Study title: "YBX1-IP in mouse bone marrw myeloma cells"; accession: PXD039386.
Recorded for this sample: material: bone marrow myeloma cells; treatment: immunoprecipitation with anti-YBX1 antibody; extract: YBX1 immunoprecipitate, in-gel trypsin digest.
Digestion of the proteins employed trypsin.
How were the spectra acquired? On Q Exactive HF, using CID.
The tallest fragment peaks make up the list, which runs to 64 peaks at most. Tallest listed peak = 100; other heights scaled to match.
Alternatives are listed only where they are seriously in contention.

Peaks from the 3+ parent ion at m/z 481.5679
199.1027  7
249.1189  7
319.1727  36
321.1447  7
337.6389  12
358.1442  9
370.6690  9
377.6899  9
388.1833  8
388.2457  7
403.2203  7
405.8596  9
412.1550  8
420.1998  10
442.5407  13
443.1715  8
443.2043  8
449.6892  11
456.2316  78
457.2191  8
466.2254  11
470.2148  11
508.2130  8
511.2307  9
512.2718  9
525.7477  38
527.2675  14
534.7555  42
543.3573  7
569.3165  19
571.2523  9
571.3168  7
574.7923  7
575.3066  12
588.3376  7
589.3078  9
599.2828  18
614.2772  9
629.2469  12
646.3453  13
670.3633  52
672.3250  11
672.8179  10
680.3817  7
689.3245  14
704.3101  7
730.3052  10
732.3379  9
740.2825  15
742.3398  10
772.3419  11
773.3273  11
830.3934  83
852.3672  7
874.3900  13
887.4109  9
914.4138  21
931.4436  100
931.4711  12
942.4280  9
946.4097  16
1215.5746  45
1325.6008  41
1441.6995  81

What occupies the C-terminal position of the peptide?
R, arginine.

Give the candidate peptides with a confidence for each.
VQFHTC(+57.02)TIHGSR (99%)

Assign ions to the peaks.
ion	m/z
y8+	931.4436
y7+	830.3934
y4+	456.2316
y6+	670.3633
y10+	1215.5746
y9++	534.7555
y9-H2O++	525.7477
y3+	319.1727
y8-NH3+	914.4138
y5+	569.3165
y10-H2O++	599.2828
b7+	874.3900
y11++	672.3250
y8++	466.2254
y10+++	405.8596
y8-H2O++	457.2191